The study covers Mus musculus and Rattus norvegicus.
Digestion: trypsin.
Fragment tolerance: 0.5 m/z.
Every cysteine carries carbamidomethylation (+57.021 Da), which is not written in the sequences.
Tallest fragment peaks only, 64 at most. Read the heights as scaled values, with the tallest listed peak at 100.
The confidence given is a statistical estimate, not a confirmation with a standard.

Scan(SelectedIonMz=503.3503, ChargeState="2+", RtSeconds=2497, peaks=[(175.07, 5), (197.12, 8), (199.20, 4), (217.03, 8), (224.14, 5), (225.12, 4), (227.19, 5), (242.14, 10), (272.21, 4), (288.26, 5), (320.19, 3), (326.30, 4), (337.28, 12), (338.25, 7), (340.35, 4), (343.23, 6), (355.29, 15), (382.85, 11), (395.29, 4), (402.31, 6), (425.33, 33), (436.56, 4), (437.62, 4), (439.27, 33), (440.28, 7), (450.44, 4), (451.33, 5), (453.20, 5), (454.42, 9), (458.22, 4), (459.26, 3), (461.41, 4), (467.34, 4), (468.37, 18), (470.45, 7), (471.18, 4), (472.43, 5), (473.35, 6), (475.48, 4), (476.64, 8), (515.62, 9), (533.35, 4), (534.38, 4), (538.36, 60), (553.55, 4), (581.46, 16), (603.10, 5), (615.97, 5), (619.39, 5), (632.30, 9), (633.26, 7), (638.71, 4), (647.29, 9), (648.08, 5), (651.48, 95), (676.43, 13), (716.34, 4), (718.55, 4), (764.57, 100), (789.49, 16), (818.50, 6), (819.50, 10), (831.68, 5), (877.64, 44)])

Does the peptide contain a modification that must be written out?
None to report.

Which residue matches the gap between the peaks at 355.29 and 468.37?
A residue mass of 113.08, that of leucine or isoleucine (L/I), matches the observed gap of 113.08.

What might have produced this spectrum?
1) KLIILHLR [99%]

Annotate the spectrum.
{"175.07": "y1", "288.26": "y2", "425.33": "y3", "538.36": "y4", "651.48": "y5", "764.57": "y6", "382.85": "y6^2+", "877.64": "y7", "439.27": "y7^2+", "242.14": "b2", "355.29": "b3", "468.37": "b4", "581.46": "b5", "718.55": "b6", "831.68": "b7", "224.14": "b2-18", "337.28": "b3-18", "450.44": "b4-18", "451.33": "b4-17"}

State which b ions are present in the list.
b2, b3, b4, b5, b6 and b7.

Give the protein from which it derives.
Leucine-rich repeat transmembrane neuronal protein 4 (Lrrtm4, Q80XG9, Mus musculus), residues 158 to 165; number of other genes with the same peptide: 1.